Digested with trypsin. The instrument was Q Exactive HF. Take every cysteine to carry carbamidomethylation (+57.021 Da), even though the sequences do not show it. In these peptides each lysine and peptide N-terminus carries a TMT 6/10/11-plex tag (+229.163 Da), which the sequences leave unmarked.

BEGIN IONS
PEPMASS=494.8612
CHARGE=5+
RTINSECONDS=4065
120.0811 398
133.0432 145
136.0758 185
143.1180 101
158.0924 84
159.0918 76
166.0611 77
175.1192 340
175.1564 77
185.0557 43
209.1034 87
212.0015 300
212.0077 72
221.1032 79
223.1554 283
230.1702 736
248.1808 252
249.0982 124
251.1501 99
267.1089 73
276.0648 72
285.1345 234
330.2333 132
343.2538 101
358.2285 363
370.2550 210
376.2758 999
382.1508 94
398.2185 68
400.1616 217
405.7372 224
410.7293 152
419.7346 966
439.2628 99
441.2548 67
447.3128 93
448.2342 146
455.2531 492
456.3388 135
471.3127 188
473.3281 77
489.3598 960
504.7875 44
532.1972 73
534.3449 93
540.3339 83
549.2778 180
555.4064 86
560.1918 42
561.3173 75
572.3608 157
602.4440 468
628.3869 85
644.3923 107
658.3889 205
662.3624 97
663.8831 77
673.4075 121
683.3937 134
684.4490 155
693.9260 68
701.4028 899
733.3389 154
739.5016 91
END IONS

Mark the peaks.
376.28 = y1, 489.36 = y2, 602.44 = y3, 739.50 = y4, 370.26 = y4^2, 358.23 = b1, 471.31 = b2, 572.36 = b3, 701.40 = b4, 419.73 = b5^2, 455.25 = b6^2, 504.79 = b7^2, 683.39 = b4-H2O, 410.73 = b5-H2O^2, 330.23 = a1, 673.41 = a4, 209.10 = int HA, 223.16 = int HI-CO, 249.10 = int EH-H2O, 251.15 = int HI, 267.11 = int EH, 276.06 = int DC, 285.13 = int FH, 398.22 = int FHI, 400.16 = int DFH, 560.19 = int CDFH, 120.08 = imm. F, 133.04 = imm. C(cam), 230.17 = whole tag

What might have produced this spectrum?
QLTEHAVEGDCDFHILK
ID confidence: 99%

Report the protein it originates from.
Alpha-2-HS-glycoprotein (Ahsg, P29699), residues 104 to 120.